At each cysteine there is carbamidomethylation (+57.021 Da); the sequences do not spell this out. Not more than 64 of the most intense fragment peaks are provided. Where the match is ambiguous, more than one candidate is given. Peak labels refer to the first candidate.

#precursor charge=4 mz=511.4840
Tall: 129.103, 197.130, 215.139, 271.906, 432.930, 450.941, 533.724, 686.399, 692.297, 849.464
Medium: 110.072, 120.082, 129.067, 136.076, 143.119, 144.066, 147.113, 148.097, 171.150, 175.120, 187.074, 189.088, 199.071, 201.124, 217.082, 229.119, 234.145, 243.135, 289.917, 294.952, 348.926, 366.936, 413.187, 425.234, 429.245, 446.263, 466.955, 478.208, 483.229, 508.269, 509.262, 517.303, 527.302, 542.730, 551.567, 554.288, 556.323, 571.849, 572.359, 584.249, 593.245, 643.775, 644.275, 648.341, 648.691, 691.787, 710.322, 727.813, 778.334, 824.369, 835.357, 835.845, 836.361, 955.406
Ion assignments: 147.113 = y1 +K; 234.145 = y2 +S; 508.269 = y4 +HH; 710.322 = y6 +SD; 824.369 = y7 +N; 955.406 = y8 +M; 478.208 = y8^2+; 542.730 = y9^2+ +E; 593.245 = y10^2+ +T; 643.775 = y11^2+ +T; 243.135 = b2 +EI; 129.103 = y1-H2O; 533.724 = y9-H2O^2+; 584.249 = y10-H2O^2+; 691.787 = y12-H2O^2+; 727.813 = y13-NH3^2+; 778.334 = y14-NH3^2+; 835.357 = y15-H2O^2+; 835.845 = y15-NH3^2+; 554.288 = b5-H2O; 215.139 = a2; 110.072 = immonium H; 644.275 = y11^2+ 13C
Assignment: EIIDTANTTEMNSDHHSK (99%)
Modifications: none
Monoisotopic mass: 2041.9011 Da
Error: +2.8 ppm
Intensity explained: 34%
Taxon: Homo sapiens
Measured neutral mass: 2041.907 Da
Stretches of unproven order: E1-I2, I3-N7, S13-D14

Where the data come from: Sample species: Homo sapiens. Protease: trypsin. For these spectra the fragmentation method was HCD.